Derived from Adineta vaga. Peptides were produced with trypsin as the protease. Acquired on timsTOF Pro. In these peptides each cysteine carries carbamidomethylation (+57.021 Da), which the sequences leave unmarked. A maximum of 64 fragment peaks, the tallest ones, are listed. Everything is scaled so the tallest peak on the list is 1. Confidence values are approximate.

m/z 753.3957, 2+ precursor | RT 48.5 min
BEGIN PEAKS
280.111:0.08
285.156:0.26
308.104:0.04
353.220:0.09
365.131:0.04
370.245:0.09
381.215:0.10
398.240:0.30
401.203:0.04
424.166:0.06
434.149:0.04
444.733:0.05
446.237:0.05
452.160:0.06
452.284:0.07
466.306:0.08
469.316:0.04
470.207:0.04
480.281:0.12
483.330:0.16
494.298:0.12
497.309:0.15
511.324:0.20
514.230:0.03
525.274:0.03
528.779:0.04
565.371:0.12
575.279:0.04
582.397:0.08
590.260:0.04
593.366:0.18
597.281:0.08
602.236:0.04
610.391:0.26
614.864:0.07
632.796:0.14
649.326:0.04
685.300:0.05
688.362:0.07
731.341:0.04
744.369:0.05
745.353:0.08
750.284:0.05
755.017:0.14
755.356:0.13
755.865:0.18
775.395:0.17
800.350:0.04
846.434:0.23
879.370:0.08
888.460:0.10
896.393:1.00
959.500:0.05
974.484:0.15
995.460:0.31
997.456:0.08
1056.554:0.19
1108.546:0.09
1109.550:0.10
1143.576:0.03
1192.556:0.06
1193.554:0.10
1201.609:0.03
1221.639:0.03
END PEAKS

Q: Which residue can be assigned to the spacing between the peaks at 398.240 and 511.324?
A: The interval measures 113.084 and matches leucine or isoleucine (L/I), residue mass 113.084.

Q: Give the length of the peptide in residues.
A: Its length is 13 residues.

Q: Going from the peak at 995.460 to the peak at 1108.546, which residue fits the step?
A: The gap amounts to 113.086; the matching residue is leucine or isoleucine (L/I) at residue mass 113.084.

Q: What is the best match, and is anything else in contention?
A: IGNLLVPNTNYCK (prob. 0.99)

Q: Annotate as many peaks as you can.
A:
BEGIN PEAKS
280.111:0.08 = ?
285.156:0.26 = b3
308.104:0.04 = ?
353.220:0.09 = ?
365.131:0.04 = ?
370.245:0.09 = a4
381.215:0.10 = b4-17
398.240:0.30 = b4
401.203:0.04 = ?
424.166:0.06 = ?
434.149:0.04 = ?
444.733:0.05 = ?
446.237:0.05 = ?
452.160:0.06 = ?
452.284:0.07 = ?
466.306:0.08 = ?
469.316:0.04 = ?
470.207:0.04 = y3
480.281:0.12 = ?
483.330:0.16 = a5
494.298:0.12 = b5-17
497.309:0.15 = ?
511.324:0.20 = b5
514.230:0.03 = ?
525.274:0.03 = ?
528.779:0.04 = ?
565.371:0.12 = ?
575.279:0.04 = ?
582.397:0.08 = a6
590.260:0.04 = internal PNTNY
593.366:0.18 = b6-17
597.281:0.08 = ?
602.236:0.04 = ?
610.391:0.26 = b6
614.864:0.07 = ?
632.796:0.14 = ?
649.326:0.04 = ?
685.300:0.05 = y5
688.362:0.07 = ?
731.341:0.04 = ?
744.369:0.05 = ?
745.353:0.08 = ?
750.284:0.05 = internal PNTNYC
755.017:0.14 = ?
755.356:0.13 = ?
755.865:0.18 = ?
775.395:0.17 = ?
800.350:0.04 = ?
846.434:0.23 = ?
879.370:0.08 = y7-17
888.460:0.10 = ?
896.393:1.00 = y7
959.500:0.05 = ?
974.484:0.15 = ?
995.460:0.31 = y8
997.456:0.08 = ?
1056.554:0.19 = ?
1108.546:0.09 = y9
1109.550:0.10 = y9 isotope
1143.576:0.03 = ?
1192.556:0.06 = ?
1193.554:0.10 = ?
1201.609:0.03 = ?
1221.639:0.03 = y10
END PEAKS
Probable co-eluting peptide: ALESMQASLEAEAR/2 at m/z 753.37, with b4 401.203, y4 446.237, y5 575.279, y6 688.362, b7 731.341, y7 775.395, y8 846.434, y11 1192.556